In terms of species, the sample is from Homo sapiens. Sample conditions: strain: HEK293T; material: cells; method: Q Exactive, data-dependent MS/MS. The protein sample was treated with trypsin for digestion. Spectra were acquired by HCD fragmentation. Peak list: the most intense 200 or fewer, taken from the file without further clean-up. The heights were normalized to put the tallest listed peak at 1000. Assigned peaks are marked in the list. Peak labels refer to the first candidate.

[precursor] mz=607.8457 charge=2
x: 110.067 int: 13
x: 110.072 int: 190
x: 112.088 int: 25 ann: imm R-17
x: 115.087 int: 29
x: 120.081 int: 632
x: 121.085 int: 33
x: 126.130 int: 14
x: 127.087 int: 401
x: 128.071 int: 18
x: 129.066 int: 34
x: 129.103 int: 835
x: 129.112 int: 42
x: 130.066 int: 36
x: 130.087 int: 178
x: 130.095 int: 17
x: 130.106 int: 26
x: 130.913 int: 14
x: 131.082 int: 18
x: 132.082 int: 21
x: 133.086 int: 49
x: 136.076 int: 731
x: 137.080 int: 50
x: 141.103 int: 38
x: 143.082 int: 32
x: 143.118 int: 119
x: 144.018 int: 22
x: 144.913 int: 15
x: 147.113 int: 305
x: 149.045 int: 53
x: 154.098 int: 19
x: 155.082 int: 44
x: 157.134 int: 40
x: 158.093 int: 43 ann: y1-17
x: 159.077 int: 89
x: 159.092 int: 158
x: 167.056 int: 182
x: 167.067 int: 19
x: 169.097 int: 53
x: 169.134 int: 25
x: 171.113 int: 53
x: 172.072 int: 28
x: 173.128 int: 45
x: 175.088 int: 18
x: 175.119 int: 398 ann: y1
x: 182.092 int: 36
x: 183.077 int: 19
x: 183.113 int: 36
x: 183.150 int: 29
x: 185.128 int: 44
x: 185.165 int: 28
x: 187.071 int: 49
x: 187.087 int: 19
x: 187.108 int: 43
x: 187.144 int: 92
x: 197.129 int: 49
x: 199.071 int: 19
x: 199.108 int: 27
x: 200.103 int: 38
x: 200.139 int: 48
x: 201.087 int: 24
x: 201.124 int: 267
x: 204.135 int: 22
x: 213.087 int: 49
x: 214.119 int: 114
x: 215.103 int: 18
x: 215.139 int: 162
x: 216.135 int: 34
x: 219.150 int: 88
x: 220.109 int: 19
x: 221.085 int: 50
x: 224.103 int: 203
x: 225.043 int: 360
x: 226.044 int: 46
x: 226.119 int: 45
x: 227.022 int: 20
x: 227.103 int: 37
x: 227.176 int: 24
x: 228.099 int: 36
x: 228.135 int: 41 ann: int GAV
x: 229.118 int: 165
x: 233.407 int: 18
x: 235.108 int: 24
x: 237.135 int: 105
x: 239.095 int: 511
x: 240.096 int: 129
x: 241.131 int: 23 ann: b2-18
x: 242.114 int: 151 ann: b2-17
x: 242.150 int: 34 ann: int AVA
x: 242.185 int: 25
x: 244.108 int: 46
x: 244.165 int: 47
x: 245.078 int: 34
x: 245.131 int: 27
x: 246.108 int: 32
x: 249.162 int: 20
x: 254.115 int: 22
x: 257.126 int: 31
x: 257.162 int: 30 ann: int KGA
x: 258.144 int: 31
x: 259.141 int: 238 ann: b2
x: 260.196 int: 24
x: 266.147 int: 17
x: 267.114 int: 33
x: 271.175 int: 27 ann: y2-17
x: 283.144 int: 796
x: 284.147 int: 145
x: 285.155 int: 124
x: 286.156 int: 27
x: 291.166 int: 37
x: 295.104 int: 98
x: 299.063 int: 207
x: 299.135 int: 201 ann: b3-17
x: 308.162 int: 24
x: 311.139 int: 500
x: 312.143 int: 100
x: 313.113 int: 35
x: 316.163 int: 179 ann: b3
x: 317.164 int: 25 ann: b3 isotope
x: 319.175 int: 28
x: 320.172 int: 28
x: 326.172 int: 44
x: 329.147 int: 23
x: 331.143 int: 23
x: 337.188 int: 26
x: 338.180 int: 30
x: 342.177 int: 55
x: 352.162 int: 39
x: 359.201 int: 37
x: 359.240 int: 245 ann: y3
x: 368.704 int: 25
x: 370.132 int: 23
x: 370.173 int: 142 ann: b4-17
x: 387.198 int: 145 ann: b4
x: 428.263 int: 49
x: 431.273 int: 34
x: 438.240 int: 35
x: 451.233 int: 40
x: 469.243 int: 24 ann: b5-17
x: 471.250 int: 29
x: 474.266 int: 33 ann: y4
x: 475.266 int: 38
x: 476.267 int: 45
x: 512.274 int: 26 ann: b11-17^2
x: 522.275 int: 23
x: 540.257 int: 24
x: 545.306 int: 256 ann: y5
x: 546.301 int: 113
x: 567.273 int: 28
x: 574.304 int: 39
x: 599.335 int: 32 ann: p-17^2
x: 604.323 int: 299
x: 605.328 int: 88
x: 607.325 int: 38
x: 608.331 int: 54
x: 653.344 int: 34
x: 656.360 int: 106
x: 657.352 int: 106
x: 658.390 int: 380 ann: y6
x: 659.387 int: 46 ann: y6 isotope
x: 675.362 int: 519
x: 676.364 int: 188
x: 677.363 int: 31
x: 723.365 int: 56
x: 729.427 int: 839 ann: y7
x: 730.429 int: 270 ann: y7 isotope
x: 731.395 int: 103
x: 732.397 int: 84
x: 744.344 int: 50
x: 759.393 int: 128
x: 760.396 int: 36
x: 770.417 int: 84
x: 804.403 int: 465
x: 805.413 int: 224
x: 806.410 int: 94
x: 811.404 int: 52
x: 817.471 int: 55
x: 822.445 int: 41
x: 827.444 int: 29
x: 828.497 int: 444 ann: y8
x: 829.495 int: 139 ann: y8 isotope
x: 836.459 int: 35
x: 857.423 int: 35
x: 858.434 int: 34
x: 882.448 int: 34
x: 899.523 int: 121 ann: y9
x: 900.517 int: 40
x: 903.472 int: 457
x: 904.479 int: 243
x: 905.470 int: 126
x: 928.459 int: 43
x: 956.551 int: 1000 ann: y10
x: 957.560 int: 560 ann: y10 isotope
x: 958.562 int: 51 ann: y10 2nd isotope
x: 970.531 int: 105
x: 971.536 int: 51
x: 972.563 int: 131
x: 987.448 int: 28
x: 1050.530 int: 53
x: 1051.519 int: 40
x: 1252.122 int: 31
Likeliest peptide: [Carbamyl]-SKGAVAIADAIR
Assignment confidence: 0.99
Alternative assignments: nothing close
Mods: carbamylation on the N-terminus; Molecular formula: C51H91N17O17; Calculated mass: 1213.6779 Da; Share of listed intensity explained: 28%; Bond coverage: 9 of 11; From protein: Ran GTPase-activating protein 1 (RANGAP1, P46060); Position in protein: 278-289; Protein's organism: Homo sapiens; Stretches of unproven order: S1-K2, A10-I11